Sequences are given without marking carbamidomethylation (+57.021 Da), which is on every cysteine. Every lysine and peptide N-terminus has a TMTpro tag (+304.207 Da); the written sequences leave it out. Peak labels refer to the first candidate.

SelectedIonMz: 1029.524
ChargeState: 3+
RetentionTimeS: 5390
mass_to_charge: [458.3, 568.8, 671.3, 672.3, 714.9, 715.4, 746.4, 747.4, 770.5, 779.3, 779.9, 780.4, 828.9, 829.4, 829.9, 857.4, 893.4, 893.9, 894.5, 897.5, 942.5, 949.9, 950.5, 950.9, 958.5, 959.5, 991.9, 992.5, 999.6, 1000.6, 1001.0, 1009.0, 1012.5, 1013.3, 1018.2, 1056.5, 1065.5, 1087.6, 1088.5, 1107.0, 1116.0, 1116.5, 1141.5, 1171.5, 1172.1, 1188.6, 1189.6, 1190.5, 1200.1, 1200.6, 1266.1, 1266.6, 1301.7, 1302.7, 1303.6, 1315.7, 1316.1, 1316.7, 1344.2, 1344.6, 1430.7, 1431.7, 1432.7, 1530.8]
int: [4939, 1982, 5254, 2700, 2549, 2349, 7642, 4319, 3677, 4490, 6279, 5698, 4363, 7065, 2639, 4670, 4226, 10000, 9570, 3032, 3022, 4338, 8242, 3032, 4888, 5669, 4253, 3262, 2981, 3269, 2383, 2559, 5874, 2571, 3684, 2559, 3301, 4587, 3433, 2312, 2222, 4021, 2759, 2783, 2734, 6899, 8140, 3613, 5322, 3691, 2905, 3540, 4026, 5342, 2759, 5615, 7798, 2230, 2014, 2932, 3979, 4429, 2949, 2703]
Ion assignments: 893.9 b14++, 894.5 y16++, 950.5 b15++, 746.4 b5+, 1188.6 y11+, 1315.7 b22++, 671.3 y6+, 458.3 y4+, 958.5 y9+, 857.4 y8+, 1087.6 y10+, 1431.7 y13+ isotope, 828.9 b13++, 747.4 b5+ isotope, 1301.7 y12+, 1430.7 y13+, 770.5 y7+, 1088.5 y10+ isotope, 1065.5 b17++, 1000.6 b16++, 942.5 b7+, 999.6 b8+, 1266.1 b21++, 1171.5 y11-NH3+ or y21++, 672.3 y6+ isotope, 714.9 b11++, 1107.0 b18-H2O++ or b18-NH3++, 1116.0 b18++, 1344.2 b23++, 568.8 b9++
Peptide: AAGLEPVGHYEEVELTETSVNVGPER (0.99)
Modifications: only the fixed ones
Formula: C128[13C]7H213N33[15N]2O47
Intensity explained: 49%
Protein: Ribosomal protein S6 kinase beta-2 (RPS6KB2, Q9UBS0)
Location: 36-61
Taxon: Homo sapiens
Neutral mass: 3085.550 Da
Order taken from the database: A1-E5, P6-V7, E12-V13, P24-R26

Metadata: Taxonomy: Homo sapiens. Experimental condition: strain: Ramos; material: cells; extract: streptavidin enrichment of probe-labelled proteins (protein-directed ABPP); method: TMT multiplex, MS3, Orbitrap; multiplexed conditions: DMSO or competitors FWG-1A, FWG-1B, FWG-2A, FWG-2B (50 µM, 3 h) followed by alkyne probes FWG-3A, FWG-3B, FWG-4A, FWG-4B (10 µM, 1 h); fraction: 04. For digestion, trypsin was used. Precursors were fragmented using CID. Fragment m/z values are accurate only to about 0.5.